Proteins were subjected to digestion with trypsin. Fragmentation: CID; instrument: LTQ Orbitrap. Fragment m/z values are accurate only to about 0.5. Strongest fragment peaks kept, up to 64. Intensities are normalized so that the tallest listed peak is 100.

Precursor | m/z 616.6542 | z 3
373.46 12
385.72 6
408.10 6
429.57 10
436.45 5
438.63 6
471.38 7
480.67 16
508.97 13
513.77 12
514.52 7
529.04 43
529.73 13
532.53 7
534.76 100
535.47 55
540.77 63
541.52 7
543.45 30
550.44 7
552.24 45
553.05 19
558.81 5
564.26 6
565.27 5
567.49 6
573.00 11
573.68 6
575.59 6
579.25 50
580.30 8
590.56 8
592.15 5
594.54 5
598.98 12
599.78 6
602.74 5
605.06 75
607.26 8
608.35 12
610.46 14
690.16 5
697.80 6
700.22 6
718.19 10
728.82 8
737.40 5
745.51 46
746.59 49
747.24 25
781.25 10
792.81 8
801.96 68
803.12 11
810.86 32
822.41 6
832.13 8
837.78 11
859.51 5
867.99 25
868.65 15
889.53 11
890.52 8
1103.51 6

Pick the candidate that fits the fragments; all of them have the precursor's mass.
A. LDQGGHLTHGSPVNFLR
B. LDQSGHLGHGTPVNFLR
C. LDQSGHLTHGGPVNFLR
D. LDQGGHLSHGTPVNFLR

Candidate A, LDQGGHLTHGSPVNFLR.

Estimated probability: 0.99
Peak labels: y6 2+ = 373.46 | b9 2+ = 480.67 | b10 2+ = 508.97 | y9 2+ = 513.77 | y15 3+ = 540.77 | b11-H2O 2+ = 543.45 | b11 2+ = 552.24 | y10 2+ = 564.26 | y16 3+ = 579.25 | b6 = 608.35 | y13 2+ = 718.19 | y6 = 745.51 | y14 2+ = 746.59 | b15 2+ = 781.25 | y15 2+ = 810.86 | b8 = 822.41 | b16 2+ = 837.78 | y16 2+ = 867.99 | y8 = 889.53 | y8 isotope = 890.52 | b11 = 1103.51